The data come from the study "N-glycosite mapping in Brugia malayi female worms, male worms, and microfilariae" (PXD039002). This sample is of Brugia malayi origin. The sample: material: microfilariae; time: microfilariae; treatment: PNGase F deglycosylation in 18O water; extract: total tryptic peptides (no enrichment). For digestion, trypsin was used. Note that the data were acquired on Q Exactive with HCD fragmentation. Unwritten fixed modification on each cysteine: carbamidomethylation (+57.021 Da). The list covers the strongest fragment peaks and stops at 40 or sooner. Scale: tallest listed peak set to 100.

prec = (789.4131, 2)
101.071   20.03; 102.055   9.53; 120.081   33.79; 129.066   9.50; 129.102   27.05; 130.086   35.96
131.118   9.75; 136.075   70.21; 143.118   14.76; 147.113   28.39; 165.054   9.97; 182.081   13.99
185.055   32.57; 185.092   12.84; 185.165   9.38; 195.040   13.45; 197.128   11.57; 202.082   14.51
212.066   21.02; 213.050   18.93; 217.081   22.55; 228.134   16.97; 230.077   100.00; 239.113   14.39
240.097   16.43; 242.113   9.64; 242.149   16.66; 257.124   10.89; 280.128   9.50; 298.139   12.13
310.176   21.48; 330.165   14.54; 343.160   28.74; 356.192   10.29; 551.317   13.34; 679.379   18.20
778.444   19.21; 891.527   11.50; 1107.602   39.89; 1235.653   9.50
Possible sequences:
- DNLQSELVQQLYK (very strong, 99%)
Modifications: none; Monoisotopic mass: 1576.8097 Da; Precursor mass error: +1.2 ppm; Share of listed intensity explained: 72%; Bond coverage: 9 of 12; Residues the ladder does not order: D1-N2, S5-E6, Q10-L11
Ion assignments: 101.071: imm. Q, 102.055: imm. E, 129.102: y1-H2O, 130.086: y1-NH3, 136.075: imm. Y, 147.113: y1, 202.082: a2, 212.066: b2-H2O, 213.050: b2-NH3, 217.081: SE internal, 228.134: NL internal, 230.077: b2, 242.149: LQ internal, 257.124: QQ internal, 310.176: y2, 330.165: SEL internal, 343.160: b3, 356.192: NLQ internal, 551.317: y4, 679.379: y5, 778.444: y6, 891.527: y7, 1107.602: y9, 1235.653: y10